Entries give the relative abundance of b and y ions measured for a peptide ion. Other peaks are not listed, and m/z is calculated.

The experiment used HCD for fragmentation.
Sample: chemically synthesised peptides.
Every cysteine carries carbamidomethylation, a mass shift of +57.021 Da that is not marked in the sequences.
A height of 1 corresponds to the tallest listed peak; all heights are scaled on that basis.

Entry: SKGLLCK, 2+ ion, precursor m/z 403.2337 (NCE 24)
[147.113, 0.14] = y1
[216.134, 0.22] = b2
[273.156, 0.01] = b3
[307.143, 0.15] = y2
[359.718, 0.13] = y6²⁺
[386.240, 0.02] = b4
[420.228, 0.11] = y3
[499.324, 0.03] = b5
[533.312, 0.05] = y4
[590.333, 1.00] = y5
[659.354, 0.03] = b6

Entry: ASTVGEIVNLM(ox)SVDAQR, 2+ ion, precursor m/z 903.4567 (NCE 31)
[159.076, 0.04] = b2
[175.119, 0.17] = y1
[260.124, 0.19] = b3
[303.178, 0.10] = y2
[359.193, 0.11] = b4
[374.215, 0.65] = y3
[416.214, 0.05] = b5
[468.234, 0.02] = y8²⁺
[489.242, 0.44] = y4
[525.256, 0.02] = y9²⁺
[545.257, 0.20] = b6
[588.310, 0.12] = y5
[631.332, 0.01] = y11²⁺
[658.341, 0.13] = b7
[675.342, 0.52] = y6
[757.409, 0.04] = b8
[822.377, 0.52] = y7
[871.452, 0.28] = b9
[935.461, 0.32] = y8
[984.536, 0.05] = b10
[1049.504, 1.00] = y9
[1131.571, 0.08] = b11
[1148.573, 0.99] = y10
[1261.657, 0.38] = y11
[1390.699, 0.14] = y12
[1447.721, 0.54] = y13
[1546.789, 0.05] = y14

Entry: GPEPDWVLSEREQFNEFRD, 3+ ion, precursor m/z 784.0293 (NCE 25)
[155.081, 0.22] = b2
[284.124, 0.29] = b3
[437.214, 0.02] = y3
[496.204, 0.02] = b5
[620.789, 0.01] = y9²⁺
[682.283, 0.02] = b6
[685.310, 0.02] = y10²⁺
[728.826, 0.10] = y11²⁺
[781.352, 0.02] = b7
[785.368, 0.18] = y12²⁺
[834.902, 0.12] = y13²⁺
[835.894, 0.02] = b14²⁺
[927.942, 0.13] = y14²⁺
[985.456, 0.07] = y15²⁺
[1033.982, 1.00] = y16²⁺
[1098.503, 0.11] = y17²⁺

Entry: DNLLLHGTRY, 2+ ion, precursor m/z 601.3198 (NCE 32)
[182.081, 0.22] = y1
[230.077, 1.00] = b2
[317.159, 0.24] = y5²⁺
[338.182, 0.03] = y2
[343.161, 0.87] = b3
[373.701, 0.12] = y6²⁺
[430.243, 0.13] = y7²⁺
[439.230, 0.08] = y3
[456.245, 0.28] = b4
[486.785, 0.13] = y8²⁺
[496.251, 0.51] = y4
[510.783, 0.06] = b9²⁺
[543.806, 0.09] = y9²⁺
[633.310, 0.89] = y5
[706.388, 0.06] = b6
[746.394, 0.77] = y6
[763.410, 0.02] = b7
[859.478, 0.36] = y7
[972.562, 0.07] = y8

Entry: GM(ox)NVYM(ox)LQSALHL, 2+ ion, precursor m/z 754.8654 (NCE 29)
[205.064, 0.62] = b2
[269.161, 0.56] = y2
[319.107, 0.99] = b3
[382.245, 0.16] = y3
[418.175, 0.52] = b4
[453.282, 0.17] = y4
[464.750, 0.01] = y8²⁺
[540.314, 0.44] = y5
[546.281, 0.10] = y9²⁺
[581.239, 0.07] = b5
[595.816, 0.01] = y10²⁺
[652.837, 0.02] = y11²⁺
[668.373, 0.23] = y6
[728.274, 0.06] = b6
[781.457, 0.37] = y7
[841.358, 0.04] = b7
[928.492, 0.37] = y8
[969.417, 0.02] = b8
[1091.555, 1.00] = y9
[1190.624, 0.12] = y10
[1304.667, 0.17] = y11

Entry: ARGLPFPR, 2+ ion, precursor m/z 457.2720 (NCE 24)
[175.119, 0.32] = y1
[228.146, 0.26] = b2
[248.156, 0.06] = b5²⁺
[272.172, 0.14] = y2
[398.251, 0.14] = b4
[421.753, 0.04] = y7²⁺
[516.293, 0.68] = y4
[629.377, 0.06] = y5
[642.372, 1.00] = b6
[686.398, 0.79] = y6
[739.425, 0.21] = b7

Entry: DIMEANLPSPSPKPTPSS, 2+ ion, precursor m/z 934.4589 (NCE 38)
[193.082, 0.05] = y2
[229.118, 0.90] = b2
[290.135, 1.00] = y3
[360.159, 0.42] = b3
[391.182, 0.08] = y4
[449.237, 0.03] = y9²⁺
[488.235, 0.48] = y5
[489.201, 0.30] = b4
[560.238, 0.20] = b5
[616.330, 0.12] = y6
[674.281, 0.11] = b6
[713.383, 0.61] = y7
[787.365, 0.19] = b7
[800.415, 0.07] = y8
[897.468, 0.42] = y9
[984.500, 0.15] = y10
[1081.552, 0.74] = y11
[1194.636, 0.08] = y12
[1308.679, 0.04] = y13
[1379.717, 0.02] = y14

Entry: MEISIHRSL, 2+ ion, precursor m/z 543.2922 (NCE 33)
[110.071, 0.02] = Imm-H
[219.134, 0.02] = y2
[256.651, 0.04] = y4²⁺
[261.090, 0.73] = b2
[313.193, 0.04] = y5²⁺
[356.709, 0.12] = y6²⁺
[374.174, 0.06] = b3
[375.235, 0.13] = y3
[413.251, 0.16] = y7²⁺
[434.229, 0.01] = b7²⁺
[461.206, 0.05] = b4
[477.772, 0.06] = y8²⁺
[512.294, 0.43] = y4
[625.378, 0.24] = y5
[712.410, 1.00] = y6
[825.494, 0.63] = y7
[867.451, 0.01] = b7
[954.537, 0.22] = y8

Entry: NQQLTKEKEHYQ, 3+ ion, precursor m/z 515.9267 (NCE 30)
[147.076, 1.00] = y1
[243.109, 0.29] = b2
[310.140, 0.46] = y2
[447.199, 0.19] = y3
[481.241, 0.22] = y7²⁺
[531.764, 0.19] = y8²⁺
[588.306, 0.37] = y9²⁺
[618.820, 0.20] = b10²⁺
[652.336, 0.60] = y10²⁺
[700.352, 0.20] = b11²⁺
[716.365, 0.31] = y11²⁺
[833.379, 0.13] = y6

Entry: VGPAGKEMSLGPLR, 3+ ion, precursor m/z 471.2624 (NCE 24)
[157.097, 0.11] = b2
[175.119, 0.02] = y1
[193.132, 0.02] = y3²⁺
[221.642, 0.08] = y4²⁺
[278.184, 0.02] = y5²⁺
[325.187, 0.02] = b4
[382.208, 0.02] = b5
[385.256, 0.19] = y3
[429.213, 0.04] = b9²⁺
[442.277, 0.68] = y4
[515.789, 0.08] = y9²⁺
[544.300, 0.23] = y10²⁺
[555.361, 0.15] = y5
[579.819, 0.28] = y11²⁺
[628.345, 0.57] = y12²⁺
[642.393, 0.13] = y6
[656.856, 1.00] = y13²⁺
[770.387, 0.02] = b8
[773.434, 0.04] = y7
[857.419, 0.08] = b9
[902.476, 0.08] = y8

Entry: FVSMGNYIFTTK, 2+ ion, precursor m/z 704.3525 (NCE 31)
[147.113, 0.85] = y1
[247.144, 0.64] = b2
[248.160, 0.10] = y2
[334.176, 0.35] = b3
[349.208, 0.23] = y3
[496.277, 0.45] = y4
[609.361, 0.17] = y5
[772.424, 0.13] = y6
[886.467, 0.12] = y7
[943.488, 0.53] = y8
[1074.529, 0.17] = y9
[1161.561, 1.00] = y10
[1260.629, 0.09] = y11

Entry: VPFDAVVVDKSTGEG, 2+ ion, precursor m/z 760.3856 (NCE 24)
[197.128, 0.25] = b2
[205.082, 0.04] = y2
[262.103, 0.09] = y3
[344.197, 0.13] = b3
[363.151, 0.09] = y4
[450.183, 0.06] = y5
[459.224, 0.24] = b4
[530.261, 0.67] = b5
[578.278, 0.13] = y6
[629.329, 0.68] = b6
[629.838, 0.04] = b12²⁺
[658.348, 0.02] = b13²⁺
[662.325, 0.04] = y13²⁺
[693.305, 0.35] = y7
[710.851, 1.00] = y14²⁺
[722.870, 0.30] = b14²⁺
[728.398, 0.44] = b7
[792.373, 0.60] = y8
[827.466, 0.17] = b8
[891.442, 0.83] = y9
[942.493, 0.09] = b9
[990.510, 0.33] = y10
[1061.547, 0.16] = y11
[1070.588, 0.04] = b10
[1157.620, 0.04] = b11
[1176.574, 0.19] = y12
[1258.668, 0.04] = b12
[1315.689, 0.03] = b13
[1323.643, 0.20] = y13
[1420.695, 0.04] = y14